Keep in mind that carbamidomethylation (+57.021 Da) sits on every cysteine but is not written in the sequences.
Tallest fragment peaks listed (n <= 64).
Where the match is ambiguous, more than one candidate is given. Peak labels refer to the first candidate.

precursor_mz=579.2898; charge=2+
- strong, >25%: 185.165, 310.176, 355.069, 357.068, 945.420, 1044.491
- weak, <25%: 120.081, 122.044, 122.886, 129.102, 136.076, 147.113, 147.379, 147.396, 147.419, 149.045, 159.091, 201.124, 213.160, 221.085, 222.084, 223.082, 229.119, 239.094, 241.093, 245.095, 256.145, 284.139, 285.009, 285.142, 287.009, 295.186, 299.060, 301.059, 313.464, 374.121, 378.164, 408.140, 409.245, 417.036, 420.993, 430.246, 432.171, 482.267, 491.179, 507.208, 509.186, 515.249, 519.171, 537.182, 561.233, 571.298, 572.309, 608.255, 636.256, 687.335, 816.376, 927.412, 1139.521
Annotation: 129.10: y1-H2O; 136.08: imm. Y; 147.11: y1; 185.17: a2; 201.12: VE-CO internal; 213.16: b2; 229.12: VE internal; 310.18: y2; 374.12: EED internal; 378.16: DYV internal; 408.14: EDY internal; 409.25: y3; 507.21: EDYV internal; 537.18: EEDY internal; 572.31: y4; 687.34: y5; 816.38: y6; 927.41: y7-H2O; 945.42: y7; 1044.49: y8
Proposed sequence: LVEEDYVYK
Estimated probability: 0.99
Modifications: none
Molecular formula: C54H80N10O18
Error: -0.1 ppm
Share of listed intensity explained: 62%
Backbone bonds with an ion: 8 of 8
Taxon: Trichoplusia ni
Observed mass: 1156.565 Da

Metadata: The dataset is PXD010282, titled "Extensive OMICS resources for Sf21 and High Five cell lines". Species in the dataset: Spodoptera frugiperda and Trichoplusia ni. Sample conditions: strain: High Five; material: cells; extract: tryptic peptides, high pH reversed-phase prefractionated; method: MaxQuant Andromeda peak list, HCD FTMS. The protease used was trypsin. These are deconvoluted peaks, so an ion of higher charge, the precursor included, can appear at its 1+ m/z.